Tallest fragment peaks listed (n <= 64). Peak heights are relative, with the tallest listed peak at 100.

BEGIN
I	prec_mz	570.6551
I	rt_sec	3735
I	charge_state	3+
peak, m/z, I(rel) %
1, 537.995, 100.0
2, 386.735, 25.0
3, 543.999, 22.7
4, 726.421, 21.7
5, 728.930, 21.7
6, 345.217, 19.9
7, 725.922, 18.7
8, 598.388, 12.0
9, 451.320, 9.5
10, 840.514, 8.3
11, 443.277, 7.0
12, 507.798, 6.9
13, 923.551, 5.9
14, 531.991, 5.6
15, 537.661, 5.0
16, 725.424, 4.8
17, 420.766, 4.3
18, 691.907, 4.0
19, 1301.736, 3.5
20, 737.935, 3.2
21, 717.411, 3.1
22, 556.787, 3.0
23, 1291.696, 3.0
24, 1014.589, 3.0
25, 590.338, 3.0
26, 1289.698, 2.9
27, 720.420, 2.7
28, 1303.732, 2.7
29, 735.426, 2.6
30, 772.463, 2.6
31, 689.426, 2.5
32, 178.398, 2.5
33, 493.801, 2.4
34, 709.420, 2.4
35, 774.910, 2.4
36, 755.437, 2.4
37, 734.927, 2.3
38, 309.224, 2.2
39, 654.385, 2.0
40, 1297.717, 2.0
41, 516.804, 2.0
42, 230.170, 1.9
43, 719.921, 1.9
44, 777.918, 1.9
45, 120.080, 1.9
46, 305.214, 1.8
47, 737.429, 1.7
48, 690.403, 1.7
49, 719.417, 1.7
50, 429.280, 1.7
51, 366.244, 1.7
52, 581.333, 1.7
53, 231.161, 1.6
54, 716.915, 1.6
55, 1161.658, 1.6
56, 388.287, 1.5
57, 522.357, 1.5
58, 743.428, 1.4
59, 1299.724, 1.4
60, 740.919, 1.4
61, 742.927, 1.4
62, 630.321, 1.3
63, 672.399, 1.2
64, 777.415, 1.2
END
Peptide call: (+304.21)-RLDT(+79.97)LEFK(+304.21)
Confidence in the match: 0.99
Modified residues: a TMTpro tag on the N-terminus, phosphorylation on T4 and a TMTpro tag on K8
Monoisotopic mass: 1708.9410 Da
Explained intensity: 55%
Bonds covered: 5 of 7
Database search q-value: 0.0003
Organism: Homo sapiens
Order taken from the database: L2-D3, L5-E6
Peaks accounted for:
y1 451.320
y2 598.388
y4 840.514
b1^2 231.161
b3 689.426
b3^2 345.217
b6^2 556.787
b7^2 630.321
y3-18 709.420
y5-98 923.551
b3-17 672.399
b4-98 772.463
b4-98^2 386.735
b5-98^2 443.277
b6-98 1014.589
b6-98^2 507.798
b7-98 1161.658
b7-98^2 581.333
prec-98^3 537.995
imm. F 120.080
cleaved tag 305.214

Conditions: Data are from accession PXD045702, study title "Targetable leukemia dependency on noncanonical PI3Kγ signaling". The material is from Homo sapiens. Experimental condition: extract: phosphopeptide enrichment (Fe-NTA). Enzymatic digestion was performed using trypsin. Setup: Orbitrap Fusion Lumos, HCD.